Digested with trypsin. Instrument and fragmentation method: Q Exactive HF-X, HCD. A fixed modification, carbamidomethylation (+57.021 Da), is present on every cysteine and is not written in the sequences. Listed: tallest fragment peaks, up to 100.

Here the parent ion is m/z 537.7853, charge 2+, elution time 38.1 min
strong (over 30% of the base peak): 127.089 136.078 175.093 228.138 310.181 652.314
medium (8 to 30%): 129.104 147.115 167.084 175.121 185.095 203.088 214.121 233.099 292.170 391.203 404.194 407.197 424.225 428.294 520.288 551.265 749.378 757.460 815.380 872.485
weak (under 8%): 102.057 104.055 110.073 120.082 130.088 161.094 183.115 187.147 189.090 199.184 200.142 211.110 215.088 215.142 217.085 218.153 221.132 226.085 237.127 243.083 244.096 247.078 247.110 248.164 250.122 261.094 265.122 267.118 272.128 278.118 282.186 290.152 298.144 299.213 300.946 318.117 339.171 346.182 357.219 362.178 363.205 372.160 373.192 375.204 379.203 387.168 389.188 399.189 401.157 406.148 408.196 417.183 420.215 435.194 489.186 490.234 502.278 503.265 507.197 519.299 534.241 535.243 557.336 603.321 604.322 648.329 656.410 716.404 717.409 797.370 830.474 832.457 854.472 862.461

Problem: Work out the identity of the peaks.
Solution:
147.115: y1 +K
218.153: y2 +A
428.294: y4 +PL
557.336: y5 +E
656.410: y6 +V
757.460: y7 +T
872.485: y8 +D
203.088: b2 +AM
318.117: b3 +D
129.104: y1-H2O
130.088: y1-NH3
200.142: y2-H2O
854.472: y8-H2O
401.157: b4-H2O
175.093: a2
102.057: immonium E
104.055: immonium M

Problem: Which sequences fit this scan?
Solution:
#1 AMDTVEPLAK | 99%
Apparently also in the isolation window: GGVITIDGDTK, charge 2, m/z 538.29; its peaks: b3 214.121, y2 248.164, y4 420.215, y5 535.243, y6 648.329, y7 749.378, y8 862.461